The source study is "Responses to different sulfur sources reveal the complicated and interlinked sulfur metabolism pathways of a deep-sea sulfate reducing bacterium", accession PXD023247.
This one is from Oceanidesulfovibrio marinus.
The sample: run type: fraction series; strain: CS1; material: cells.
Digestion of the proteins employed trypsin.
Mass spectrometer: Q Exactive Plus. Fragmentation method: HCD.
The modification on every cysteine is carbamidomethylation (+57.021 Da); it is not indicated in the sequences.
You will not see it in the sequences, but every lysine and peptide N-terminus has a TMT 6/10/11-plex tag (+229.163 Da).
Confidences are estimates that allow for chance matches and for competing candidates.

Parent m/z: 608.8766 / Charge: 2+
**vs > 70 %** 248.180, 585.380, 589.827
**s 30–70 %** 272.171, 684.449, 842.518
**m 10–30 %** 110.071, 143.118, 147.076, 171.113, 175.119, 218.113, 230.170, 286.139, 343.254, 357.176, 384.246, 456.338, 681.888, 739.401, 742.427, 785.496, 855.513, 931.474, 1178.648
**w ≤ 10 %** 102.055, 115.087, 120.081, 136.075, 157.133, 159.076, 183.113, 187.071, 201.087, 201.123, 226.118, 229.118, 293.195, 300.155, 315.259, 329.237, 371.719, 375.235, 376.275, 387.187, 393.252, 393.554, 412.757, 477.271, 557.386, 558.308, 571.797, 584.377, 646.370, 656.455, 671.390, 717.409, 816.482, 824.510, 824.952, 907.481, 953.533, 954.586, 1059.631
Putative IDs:
#1 VLSLAESIR (confidence 0.90)
Modifications: only the fixed ones | Elemental formula: C51[13C]4H98N13[15N]O16 | Monoisotopic mass: 1215.7390 Da | Error: -0.3 ppm | Bond coverage: 3 of 8 | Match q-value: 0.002 | Neutral mass: 1215.739 Da
Assigned peaks: E immonium (102.055), y1 (175.119), cleaved tag (230.170), b1 (329.237), y3 (375.235), b6-H2O (824.510), b6 (842.518)